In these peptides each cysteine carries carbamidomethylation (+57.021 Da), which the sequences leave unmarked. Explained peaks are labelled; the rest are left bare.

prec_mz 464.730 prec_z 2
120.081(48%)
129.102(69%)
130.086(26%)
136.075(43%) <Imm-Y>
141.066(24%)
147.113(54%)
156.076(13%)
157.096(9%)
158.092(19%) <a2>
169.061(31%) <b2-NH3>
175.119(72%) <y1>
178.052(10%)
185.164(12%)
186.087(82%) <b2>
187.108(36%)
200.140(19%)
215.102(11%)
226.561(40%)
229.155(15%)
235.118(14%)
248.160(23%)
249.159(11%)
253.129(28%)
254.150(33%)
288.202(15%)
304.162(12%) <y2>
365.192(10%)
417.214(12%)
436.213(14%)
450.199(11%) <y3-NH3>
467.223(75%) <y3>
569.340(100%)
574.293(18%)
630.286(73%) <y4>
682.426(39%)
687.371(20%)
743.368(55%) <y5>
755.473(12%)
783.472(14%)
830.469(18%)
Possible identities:
1. ANLYYER, high
Monoisotopic mass: 927.4450 Da | Explained intensity: 38% | Backbone bonds with an ion: 5 of 6 | Source protein: Type IV pili twitching motility protein PilT (CBS1_02170, A0AAE5XAE6) | Location: 82-88 | Organism: Fervidobacterium changbaicum

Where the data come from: Sample species: Fervidobacterium changbaicum. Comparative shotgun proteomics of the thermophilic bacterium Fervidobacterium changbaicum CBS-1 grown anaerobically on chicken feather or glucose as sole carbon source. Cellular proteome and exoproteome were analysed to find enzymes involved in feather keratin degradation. Sample conditions: strain: CBS-1; genome: CP026721. Cleaved with trypsin. Spectrometer: Orbitrap Exploris 480.